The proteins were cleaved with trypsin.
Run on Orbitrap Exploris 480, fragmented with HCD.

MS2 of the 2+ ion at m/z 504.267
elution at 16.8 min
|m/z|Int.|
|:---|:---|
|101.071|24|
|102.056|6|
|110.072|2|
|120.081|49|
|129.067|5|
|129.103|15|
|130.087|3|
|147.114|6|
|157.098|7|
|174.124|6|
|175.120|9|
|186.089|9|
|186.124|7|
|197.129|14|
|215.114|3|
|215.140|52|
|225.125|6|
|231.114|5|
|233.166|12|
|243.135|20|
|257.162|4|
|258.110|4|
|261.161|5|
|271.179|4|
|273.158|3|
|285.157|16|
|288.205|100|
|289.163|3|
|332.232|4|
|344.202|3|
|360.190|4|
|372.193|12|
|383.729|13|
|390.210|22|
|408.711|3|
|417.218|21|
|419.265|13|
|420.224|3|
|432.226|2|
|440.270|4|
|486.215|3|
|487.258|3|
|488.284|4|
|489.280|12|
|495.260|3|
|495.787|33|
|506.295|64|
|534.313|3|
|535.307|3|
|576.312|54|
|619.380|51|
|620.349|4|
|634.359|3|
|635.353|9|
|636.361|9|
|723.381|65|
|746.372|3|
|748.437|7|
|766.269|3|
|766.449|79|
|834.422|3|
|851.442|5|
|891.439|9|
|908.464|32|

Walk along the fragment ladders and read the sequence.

Converting the precursor at m/z 504.267 (2+) to neutral mass gives 1006.519 Da.

y ions: C-terminus first, starting mass water plus a proton (19.018):
y1 175.120: +156.102 = R
y2 289.163: +114.043 = N
y3 390.210: +101.047 = T
y4 489.280: +99.070 = V
y5 576.312: +87.032 = S
y6 723.381: +147.069 = F
y7 851.442: +128.061 = Q
y8 908.464: +57.022 = G
From the last y ion to the intact peptide (MH+): 99.06 = V

b ions in order from the N-terminus, measured from a proton (1.007):
b(n) 157.098: +156.091 = a gap consistent with R, or G + V
b(n) 285.157: +128.059 = Q
b(n) 432.226: +147.069 = F

The peptide VGQFSVTNR is the match, with a theoretical mass of 1006.520 Da.

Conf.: 0.99
Assignments: 175.120 [y(1)] | 289.163 [y(2)] | 390.210 [y(3)] | 489.280 [y(4)] | 576.312 [y(5)] | 723.381 [y(6)] | 851.442 [y(7)] | 908.464 [y(8)] | 157.098 [b(2)] | 285.157 [b(3)] | 432.226 [b(4)] | 417.218 [y(7)-18^2] | 891.439 [y(8)-17] | 129.103 [a(2)] | 257.162 [a(3)] | 495.260 [precursor-18^2] | 101.071 [imm. Q] | 120.081 [imm. F]
Probable second peptide in the scan: ELFLSSGKK (2+), giving 147.114 [y(1)] | 243.135 [b(2)] | 332.232 [y(3)] | 419.265 [y(4)] | 506.295 [y(5)] | 619.380 [y(6)] | 766.449 [y(7)]